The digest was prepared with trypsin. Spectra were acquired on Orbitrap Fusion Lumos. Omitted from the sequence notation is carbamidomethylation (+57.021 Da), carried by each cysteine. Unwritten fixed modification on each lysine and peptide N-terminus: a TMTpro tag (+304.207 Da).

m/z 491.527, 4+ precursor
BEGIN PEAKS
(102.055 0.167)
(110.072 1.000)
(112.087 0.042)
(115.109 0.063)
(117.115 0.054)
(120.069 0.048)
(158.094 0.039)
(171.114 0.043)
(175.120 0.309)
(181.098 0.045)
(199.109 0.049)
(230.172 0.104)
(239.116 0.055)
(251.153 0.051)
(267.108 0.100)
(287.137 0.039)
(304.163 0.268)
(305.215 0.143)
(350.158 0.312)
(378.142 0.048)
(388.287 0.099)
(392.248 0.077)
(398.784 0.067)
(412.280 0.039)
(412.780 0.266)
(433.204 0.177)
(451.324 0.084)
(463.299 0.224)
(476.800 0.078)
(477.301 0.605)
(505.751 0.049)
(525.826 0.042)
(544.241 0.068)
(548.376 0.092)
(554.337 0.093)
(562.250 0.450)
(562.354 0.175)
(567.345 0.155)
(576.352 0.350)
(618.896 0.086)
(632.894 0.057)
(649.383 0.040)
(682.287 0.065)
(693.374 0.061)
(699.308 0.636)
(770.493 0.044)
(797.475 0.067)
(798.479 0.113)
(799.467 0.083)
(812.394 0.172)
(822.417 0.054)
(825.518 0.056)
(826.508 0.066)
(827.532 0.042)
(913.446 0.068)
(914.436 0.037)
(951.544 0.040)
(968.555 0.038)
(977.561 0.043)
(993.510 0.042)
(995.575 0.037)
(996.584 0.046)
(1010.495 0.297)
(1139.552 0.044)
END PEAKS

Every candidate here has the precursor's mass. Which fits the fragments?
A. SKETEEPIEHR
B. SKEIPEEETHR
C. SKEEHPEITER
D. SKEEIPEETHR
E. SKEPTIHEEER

Option: E; peptide: SKEPTIHEEER.

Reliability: 99%
Assigned peaks:
ion	m/z
imm(H)	110.072
y5+	699.308
b3++	477.301
y4+	562.250
b5++	576.352
y5++	350.158
y1+	175.120
y8+	1010.495
y2+	304.163
b2++	412.780
y3+	433.204
int. KE	562.354
y6+	812.394
imm(E)	102.055
b5-H2O++	567.345
cleaved tag	305.215
int. HE	267.108
b1+	392.248
y4-H2O+	544.241
y7+	913.446
y5-NH3+	682.287
b6++	632.894
int. HE-CO	239.116
int. IH	251.153
int. PT	199.109
y8++	505.751
int. PT-H2O	181.098
int. PT-CO	171.114
imm(R-NH3)	112.087
b4++	525.826
y1-NH3+	158.094
y2-NH3+	287.137